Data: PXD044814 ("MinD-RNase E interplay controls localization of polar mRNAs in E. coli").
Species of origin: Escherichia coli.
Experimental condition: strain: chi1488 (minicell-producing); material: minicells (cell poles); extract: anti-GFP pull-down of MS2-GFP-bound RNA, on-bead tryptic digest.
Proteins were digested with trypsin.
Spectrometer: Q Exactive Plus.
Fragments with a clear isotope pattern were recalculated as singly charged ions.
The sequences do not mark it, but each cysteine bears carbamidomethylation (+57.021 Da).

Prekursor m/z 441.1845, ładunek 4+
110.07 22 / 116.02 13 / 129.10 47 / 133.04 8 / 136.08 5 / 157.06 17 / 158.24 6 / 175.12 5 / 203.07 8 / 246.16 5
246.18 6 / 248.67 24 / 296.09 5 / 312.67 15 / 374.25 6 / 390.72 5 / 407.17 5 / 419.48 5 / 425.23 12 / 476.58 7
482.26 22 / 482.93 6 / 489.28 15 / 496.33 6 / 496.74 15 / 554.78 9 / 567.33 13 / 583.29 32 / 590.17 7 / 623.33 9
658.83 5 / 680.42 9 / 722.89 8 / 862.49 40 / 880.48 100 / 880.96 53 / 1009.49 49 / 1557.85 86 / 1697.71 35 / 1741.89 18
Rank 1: M[+15.9949]ECCGVCHTDLHVK
Estimated confidence: highly likely
Calculated monoisotopic mass: 1760.7103 Da; Mass error: -0.8 ppm; Cleavages seen: 6 of 13; Protein's organism: Escherichia coli; Order not fixed by the main ion series: M1-C4, H8-D10, L11-H12, V13-K14
Peak annotations: 1009.49 = y_8 | 129.10 = y_1-H2O | 583.29 = y_10^2 | 248.67 = y_4^2 | 110.07 = imm H | 496.74 = y_8-NH3^2 | 425.23 = y_7^2 | 554.78 = y_9^2 | 133.04 = imm C(cam) | 590.17 = b_5-CH4SO | 496.33 = y_4 | 246.18 = y_2